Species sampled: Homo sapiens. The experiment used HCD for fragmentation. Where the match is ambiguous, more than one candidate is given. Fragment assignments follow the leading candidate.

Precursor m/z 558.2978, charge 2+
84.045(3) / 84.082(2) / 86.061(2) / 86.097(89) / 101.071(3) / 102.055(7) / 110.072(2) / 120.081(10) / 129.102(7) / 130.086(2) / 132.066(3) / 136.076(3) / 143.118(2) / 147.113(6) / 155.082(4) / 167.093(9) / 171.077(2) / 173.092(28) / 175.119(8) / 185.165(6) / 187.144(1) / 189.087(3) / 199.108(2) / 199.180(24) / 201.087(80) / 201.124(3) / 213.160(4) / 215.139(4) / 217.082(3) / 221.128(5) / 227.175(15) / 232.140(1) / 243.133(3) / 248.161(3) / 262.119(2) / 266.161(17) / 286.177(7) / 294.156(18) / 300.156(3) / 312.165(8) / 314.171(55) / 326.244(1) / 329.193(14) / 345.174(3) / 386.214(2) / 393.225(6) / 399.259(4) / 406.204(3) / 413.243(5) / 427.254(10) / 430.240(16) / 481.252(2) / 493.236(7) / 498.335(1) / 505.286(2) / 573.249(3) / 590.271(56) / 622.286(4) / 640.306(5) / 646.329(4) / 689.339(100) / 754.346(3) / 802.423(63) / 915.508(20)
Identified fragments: y1 at 175.12, y2 at 232.14, y3 at 329.19, y4 at 430.24, y5 at 590.27, y6 at 689.34, y6++ at 345.17, y7 at 802.42, y8 at 915.51, b2 at 201.09, b3 at 314.17, b4 at 427.25, y3-NH3 at 312.17, y5-NH3 at 573.25, a2 at 173.09, a3 at 286.18, a4 at 399.26, internal PG at 155.08, internal IV-CO at 185.17, internal TP at 199.11, internal II-CO at 199.18, internal IV at 213.16, internal EI-CO at 215.14, internal II at 227.18, internal EI at 243.13, internal IIV at 326.24, imm. E-H2O at 84.05, imm. L/I at 86.10, imm. E at 102.06
Leading candidate: AEIIVC(cam)TPGR
ID confidence: near certain, 99%
PTMs: carbamidomethylation on C6; Theoretical neutral mass: 1114.5805 Da; Mass error: +0.5 ppm; Share of listed intensity explained: 80%; Cleavages seen: 8 of 9; Precursor neutral mass: 1114.581 Da; Residues the ladder does not order: A1-E2